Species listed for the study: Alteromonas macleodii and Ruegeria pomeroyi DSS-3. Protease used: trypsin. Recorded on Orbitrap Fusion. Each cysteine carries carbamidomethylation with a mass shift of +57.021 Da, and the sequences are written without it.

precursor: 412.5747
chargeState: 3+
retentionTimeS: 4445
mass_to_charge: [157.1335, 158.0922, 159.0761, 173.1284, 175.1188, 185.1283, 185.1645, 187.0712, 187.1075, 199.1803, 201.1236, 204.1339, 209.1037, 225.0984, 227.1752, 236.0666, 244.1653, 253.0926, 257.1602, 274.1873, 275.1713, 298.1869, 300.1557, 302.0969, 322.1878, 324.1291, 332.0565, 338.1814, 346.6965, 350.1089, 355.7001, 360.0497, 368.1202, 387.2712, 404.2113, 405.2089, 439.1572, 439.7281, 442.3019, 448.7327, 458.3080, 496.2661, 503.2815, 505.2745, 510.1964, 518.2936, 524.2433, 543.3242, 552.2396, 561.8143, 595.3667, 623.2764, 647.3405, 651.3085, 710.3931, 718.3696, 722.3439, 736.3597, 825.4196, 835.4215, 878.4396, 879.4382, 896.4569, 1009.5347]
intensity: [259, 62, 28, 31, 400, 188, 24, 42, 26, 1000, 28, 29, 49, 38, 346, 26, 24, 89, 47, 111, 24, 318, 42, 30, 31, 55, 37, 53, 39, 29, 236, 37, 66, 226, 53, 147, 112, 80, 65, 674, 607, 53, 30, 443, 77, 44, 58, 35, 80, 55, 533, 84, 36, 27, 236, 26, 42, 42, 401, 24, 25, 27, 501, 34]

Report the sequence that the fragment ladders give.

Precursor m/z = 412.5747, charge = 3+, neutral mass = 1234.702 Da.

y ladder, read from the C-terminal end, beginning with water plus a proton (19.018):
y1 175.1188: +156.1010 = R
y2 274.1873: +99.0685 = V
y3 387.2712: +113.0839 = L/I
y4 458.3080: +71.0368 = A
y5 595.3667: +137.0587 = H
y6 710.3931: +115.0264 = D
y7 825.4196: +115.0265 = D
y8 896.4569: +71.0373 = A
y9 1009.5347: +113.0778 = L/I
Remaining mass between the last y ion and MH+: 226.17 = a gap consistent with L/I + L/I

Putting the steps together: <gap 226.17>LADDHALVR. This is not a full sequence. L stands for leucine or isoleucine, which have the same mass.

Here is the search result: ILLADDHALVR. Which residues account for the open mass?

The gap of 226.17 is IL, calculated 226.168.
The whole peptide comes to 1234.703 Da, against 1234.702 measured.

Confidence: confident
Annotated peaks: int. LA-28 at 157.1335, y1-17 at 158.0922, int. AD-28 at 159.0761, y1 at 175.1188, int. LA at 185.1283, int. AD at 187.0712, a2 at 199.1803, int. HA at 209.1037, int. DH-28 at 225.0984, b2 at 227.1752, int. DH at 253.0926, y2-17 at 257.1602, y2 at 274.1873, y5^2+ at 298.1869, int. LAD at 300.1557, int. ADD at 302.0969, int. HAL at 322.1878, int. DHA at 324.1291, y6-18^2+ at 346.6965, y6^2+ at 355.7001, int. DDH at 368.1202, y3 at 387.2712, y7-18^2+ at 404.2113, int. ADDH at 439.1572, y8-18^2+ at 439.7281, y8^2+ at 448.7327, y4 at 458.3080, y9-18^2+ at 496.2661, y9^2+ at 505.2745, y10^2+ at 561.8143, y5 at 595.3667, y6 at 710.3931, y7 at 825.4196, y8-18 at 878.4396, y8-17 at 879.4382, y8 at 896.4569, y9 at 1009.5347